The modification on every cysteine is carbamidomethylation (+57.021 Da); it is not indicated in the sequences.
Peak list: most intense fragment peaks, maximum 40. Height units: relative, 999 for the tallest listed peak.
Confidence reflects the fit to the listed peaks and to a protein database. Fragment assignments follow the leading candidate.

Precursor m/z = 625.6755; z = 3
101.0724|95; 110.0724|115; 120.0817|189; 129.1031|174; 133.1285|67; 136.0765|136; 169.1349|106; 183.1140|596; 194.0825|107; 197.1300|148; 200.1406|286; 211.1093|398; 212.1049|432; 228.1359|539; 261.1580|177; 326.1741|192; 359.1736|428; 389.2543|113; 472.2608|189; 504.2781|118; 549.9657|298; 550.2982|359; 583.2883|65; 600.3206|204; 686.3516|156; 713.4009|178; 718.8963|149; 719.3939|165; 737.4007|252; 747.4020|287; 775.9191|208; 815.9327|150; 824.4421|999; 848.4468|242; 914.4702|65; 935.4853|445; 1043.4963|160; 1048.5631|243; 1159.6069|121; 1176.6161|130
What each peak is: 101.0724 Imm-Q; 120.0817 Imm-F; 129.1031 y1-H2O; 200.1406 a2; 211.1093 b2-NH3; 212.1049 internal-NP; 228.1359 b2; 261.1580 y2; 359.1736 internal-PNF; 389.2543 y3; 472.2608 internal-PNFL; 504.2781 y4; 549.9657 y15^3; 550.2982 y15^3 M+1; 600.3206 internal-PNFLQ; 713.4009 internal-PNFLQL; 718.8963 y13^2; 719.3939 y13^2 M+1; 747.4020 y7; 775.9191 y14^2; 815.9327 y15-NH3^2; 824.4421 y15^2; 848.4468 y8; 935.4853 y9; 1048.5631 y10; 1159.6069 y11-NH3; 1176.6161 y11
Likeliest peptide: LNPNFLQLSTGSVDKNK
Posterior probability: 99%
Modified residues: none
Error: +7.9 ppm
Measured neutral mass: 1874.005 Da

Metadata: Taxon: Homo sapiens. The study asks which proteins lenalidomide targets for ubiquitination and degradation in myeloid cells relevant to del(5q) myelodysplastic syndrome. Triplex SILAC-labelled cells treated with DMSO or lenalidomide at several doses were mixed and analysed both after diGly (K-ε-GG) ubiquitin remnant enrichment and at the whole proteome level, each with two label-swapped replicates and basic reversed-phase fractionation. Sample details: extract: whole proteome; method: triplex SILAC (light/medium/heavy), basic reversed-phase fractionation, Q Exactive; silac mix: light DMSO, medium lenalidomide 1 uM, heavy lenalidomide 10 uM; fraction: 21. Proteins were proteolysed with trypsin. The spectra were recorded with HCD fragmentation.